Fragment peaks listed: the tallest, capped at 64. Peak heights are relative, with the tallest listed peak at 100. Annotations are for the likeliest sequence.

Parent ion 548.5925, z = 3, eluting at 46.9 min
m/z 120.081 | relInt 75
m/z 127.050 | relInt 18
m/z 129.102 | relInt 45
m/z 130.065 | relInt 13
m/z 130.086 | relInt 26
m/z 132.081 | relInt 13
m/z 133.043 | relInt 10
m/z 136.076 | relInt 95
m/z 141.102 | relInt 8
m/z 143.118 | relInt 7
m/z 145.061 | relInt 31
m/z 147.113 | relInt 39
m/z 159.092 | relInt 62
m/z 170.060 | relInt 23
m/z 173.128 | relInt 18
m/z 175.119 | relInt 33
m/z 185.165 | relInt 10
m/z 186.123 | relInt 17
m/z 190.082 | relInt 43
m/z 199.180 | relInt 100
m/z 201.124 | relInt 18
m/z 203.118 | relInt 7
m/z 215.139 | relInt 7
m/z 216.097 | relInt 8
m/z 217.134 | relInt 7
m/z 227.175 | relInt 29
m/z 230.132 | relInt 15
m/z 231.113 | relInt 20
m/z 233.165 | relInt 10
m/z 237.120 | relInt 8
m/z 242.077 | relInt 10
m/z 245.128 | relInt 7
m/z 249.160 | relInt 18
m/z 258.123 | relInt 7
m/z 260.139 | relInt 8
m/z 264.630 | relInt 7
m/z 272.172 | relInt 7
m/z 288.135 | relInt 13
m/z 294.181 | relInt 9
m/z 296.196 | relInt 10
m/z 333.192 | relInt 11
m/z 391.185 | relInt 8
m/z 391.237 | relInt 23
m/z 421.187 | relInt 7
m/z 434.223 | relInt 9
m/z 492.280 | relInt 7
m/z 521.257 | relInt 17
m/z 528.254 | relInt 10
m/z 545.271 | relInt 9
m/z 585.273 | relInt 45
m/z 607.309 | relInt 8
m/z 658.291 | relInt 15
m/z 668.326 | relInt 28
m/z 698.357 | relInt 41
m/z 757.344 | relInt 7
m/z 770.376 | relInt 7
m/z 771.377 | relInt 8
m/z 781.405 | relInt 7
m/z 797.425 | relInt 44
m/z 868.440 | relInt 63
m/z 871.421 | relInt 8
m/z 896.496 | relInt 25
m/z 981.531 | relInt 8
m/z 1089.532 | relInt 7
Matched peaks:
| m/z | ion |
|---|---|
| 175.119 | y_1 |
| 528.254 | y_4 |
| 264.630 | y_4++ |
| 585.273 | y_5 |
| 698.357 | y_6 |
| 797.425 | y_7 |
| 896.496 | y_8 |
| 145.061 | a_1 |
| 133.043 | C(cam) immonium |
| 159.092 | W immonium |
ID: (cam)-DC(cam)GATWVVLGHSER
Chance of being right: 35%
Precursor neutral mass: 1642.756 Da

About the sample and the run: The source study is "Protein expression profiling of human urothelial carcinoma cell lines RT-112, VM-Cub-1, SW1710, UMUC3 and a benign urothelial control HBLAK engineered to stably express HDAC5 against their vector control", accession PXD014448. The sample originates from Homo sapiens. The sample: strain: RT-112; material: cultured cells; genotype: HDAC5 overexpression (lentiviral); health: urothelial carcinoma; medium: DMEM GlutaMAX with 10% fetal calf serum. enzyme=trypsin. The instrument in this experiment was Q Exactive; ions were fragmented by HCD.